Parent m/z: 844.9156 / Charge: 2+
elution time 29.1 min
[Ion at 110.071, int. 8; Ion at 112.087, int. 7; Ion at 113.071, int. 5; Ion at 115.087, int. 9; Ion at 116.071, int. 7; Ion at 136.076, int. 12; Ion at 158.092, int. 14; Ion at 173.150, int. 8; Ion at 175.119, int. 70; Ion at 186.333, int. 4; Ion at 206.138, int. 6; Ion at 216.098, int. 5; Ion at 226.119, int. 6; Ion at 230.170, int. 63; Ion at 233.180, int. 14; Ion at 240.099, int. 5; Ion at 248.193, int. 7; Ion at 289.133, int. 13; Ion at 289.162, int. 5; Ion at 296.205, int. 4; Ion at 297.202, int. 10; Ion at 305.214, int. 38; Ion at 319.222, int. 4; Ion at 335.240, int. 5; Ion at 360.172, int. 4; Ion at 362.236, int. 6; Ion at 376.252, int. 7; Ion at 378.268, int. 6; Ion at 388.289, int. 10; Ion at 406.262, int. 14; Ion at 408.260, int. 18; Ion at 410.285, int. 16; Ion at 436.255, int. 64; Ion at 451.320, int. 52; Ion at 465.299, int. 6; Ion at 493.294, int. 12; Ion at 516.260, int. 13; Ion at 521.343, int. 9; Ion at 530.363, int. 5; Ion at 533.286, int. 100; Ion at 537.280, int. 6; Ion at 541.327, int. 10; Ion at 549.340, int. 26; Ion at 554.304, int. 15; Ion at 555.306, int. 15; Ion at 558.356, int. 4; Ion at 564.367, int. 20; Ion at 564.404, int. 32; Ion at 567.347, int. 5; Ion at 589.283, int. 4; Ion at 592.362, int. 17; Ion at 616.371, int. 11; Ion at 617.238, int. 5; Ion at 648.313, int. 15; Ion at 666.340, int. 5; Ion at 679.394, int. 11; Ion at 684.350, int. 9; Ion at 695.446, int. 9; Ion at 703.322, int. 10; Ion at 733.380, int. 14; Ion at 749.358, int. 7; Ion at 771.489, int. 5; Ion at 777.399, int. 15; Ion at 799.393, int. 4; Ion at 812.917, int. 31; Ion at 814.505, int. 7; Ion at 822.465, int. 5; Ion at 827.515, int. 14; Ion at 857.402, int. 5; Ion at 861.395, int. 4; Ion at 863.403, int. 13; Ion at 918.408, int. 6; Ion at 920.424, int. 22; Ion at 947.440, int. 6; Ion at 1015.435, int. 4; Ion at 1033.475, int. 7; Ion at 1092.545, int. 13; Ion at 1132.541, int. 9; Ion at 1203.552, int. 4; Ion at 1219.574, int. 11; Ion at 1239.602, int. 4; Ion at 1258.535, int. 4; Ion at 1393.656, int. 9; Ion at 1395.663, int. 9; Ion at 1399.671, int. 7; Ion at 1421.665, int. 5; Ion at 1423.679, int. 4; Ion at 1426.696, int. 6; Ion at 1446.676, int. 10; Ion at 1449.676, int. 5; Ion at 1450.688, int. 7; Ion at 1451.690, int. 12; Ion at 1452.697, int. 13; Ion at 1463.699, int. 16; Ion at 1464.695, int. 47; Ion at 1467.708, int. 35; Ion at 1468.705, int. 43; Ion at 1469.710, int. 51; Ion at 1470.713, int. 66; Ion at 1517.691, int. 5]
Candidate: [TMTpro]-TSVSM[Oxidation]NTDNLMR (0.99)
PTMs: a TMTpro tag on the N-terminus and oxidation on M5
Monoisotopic mass: 1687.8194 Da
Bonds covered: 9 of 11
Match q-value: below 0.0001
Protein: DNA-directed RNA polymerase I subunit RPA2 (POLR1B, Q9H9Y6)
Position in protein: 407-418
Protein's organism: Homo sapiens
Measured neutral mass: 1687.817 Da
Peak identities: imm. R-NH3 = 112.087; y1-NH3 = 158.092; y1 = 175.119; y2-NH3 = 289.133; whole tag = 305.214; a1 = 378.268; b1 = 406.262; a2 = 465.299; b2 = 493.294; y4-NH3 = 516.260; y4 = 533.286; a3 = 564.367; b3 = 592.362; y5 = 648.313; b4 = 679.394; y6 = 749.358; precursor-CH4SO^2 = 812.917; y7 = 863.403; y9-CH4SO = 1033.475; b8-CH4SO = 1092.545; y10-CH4SO = 1132.541; y11-CH4SO = 1219.574

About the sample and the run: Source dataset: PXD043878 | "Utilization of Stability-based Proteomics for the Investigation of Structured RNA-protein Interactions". Organism: Homo sapiens. Recorded for this sample: strain: LNCaP; material: nuclear lysate. enzyme=trypsin. Fragment spectra were generated by HCD and measured on Orbitrap Exploris 480.